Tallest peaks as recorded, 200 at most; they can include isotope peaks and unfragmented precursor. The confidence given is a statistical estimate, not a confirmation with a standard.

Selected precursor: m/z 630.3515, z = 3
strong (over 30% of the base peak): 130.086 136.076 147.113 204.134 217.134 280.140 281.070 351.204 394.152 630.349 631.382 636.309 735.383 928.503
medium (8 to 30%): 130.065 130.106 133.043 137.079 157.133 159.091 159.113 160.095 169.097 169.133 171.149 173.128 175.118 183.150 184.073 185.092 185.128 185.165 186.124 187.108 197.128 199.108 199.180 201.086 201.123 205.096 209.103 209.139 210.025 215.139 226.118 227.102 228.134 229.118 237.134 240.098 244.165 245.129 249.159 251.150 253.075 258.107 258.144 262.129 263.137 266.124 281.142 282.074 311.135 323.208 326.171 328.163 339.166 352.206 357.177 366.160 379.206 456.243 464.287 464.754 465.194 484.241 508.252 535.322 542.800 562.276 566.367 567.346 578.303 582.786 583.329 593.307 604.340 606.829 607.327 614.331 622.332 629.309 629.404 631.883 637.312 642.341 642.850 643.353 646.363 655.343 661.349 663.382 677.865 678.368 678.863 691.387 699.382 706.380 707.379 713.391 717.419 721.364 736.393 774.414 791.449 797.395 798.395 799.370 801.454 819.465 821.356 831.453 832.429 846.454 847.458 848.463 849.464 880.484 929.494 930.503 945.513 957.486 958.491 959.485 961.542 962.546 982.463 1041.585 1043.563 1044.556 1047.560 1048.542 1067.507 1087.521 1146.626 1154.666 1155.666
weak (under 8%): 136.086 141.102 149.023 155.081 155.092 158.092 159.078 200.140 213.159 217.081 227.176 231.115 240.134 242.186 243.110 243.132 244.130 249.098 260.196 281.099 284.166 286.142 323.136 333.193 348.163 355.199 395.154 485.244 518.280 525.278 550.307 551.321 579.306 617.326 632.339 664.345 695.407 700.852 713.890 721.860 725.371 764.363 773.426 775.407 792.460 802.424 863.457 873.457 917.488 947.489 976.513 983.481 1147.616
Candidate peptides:
#1 AAHVEQVLLHQQALFGK: 0.99
Modifications: none; Formula: C86H137N25O23; Theoretical neutral mass: 1888.0319 Da; Share of listed intensity explained: 31%; Bonds covered: 14 of 16; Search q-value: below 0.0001
Annotation: [(130.09, "y1-NH3"), (147.11, "y1"), (186.12, "y2-H2O"), (187.11, "y2-NH3"), (204.13, "y2"), (262.13, "b3-H2O"), (280.14, "b3"), (281.14, "b3 M+1"), (328.16, "int. QQA"), (333.19, "y3-H2O"), (339.17, "int. VEQ-H2O"), (351.20, "y3"), (352.21, "y3 M+1"), (357.18, "int. VEQ"), (379.21, "b4"), (456.24, "y8-NH3²⁺"), (464.29, "y4"), (464.75, "y8²⁺"), (508.25, "b5"), (535.32, "y5"), (630.35, "parent³⁺"), (636.31, "b6"), (637.31, "b6 M+1"), (646.36, "y6-NH3"), (663.38, "y6"), (677.87, "b12²⁺"), (678.37, "b12²⁺ M+1"), (707.38, "a7"), (713.39, "b13²⁺"), (713.89, "b13²⁺ M+1"), (735.38, "b7"), (736.39, "b7 M+1"), (774.41, "y7-NH3"), (791.45, "y7"), (848.46, "b8"), (849.46, "b8 M+1"), (863.46, "b16-NH3²⁺"), (928.50, "y8"), (961.54, "b9"), (962.55, "b9 M+1"), (1041.59, "y9"), (1154.67, "y10"), (1155.67, "y10 M+1")]

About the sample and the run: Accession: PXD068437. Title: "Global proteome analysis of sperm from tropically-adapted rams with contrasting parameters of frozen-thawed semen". organism=Ovis aries. Experimental condition: strain: hair sheep. The proteins had been digested by trypsin. Spectrometer: Q Exactive Plus.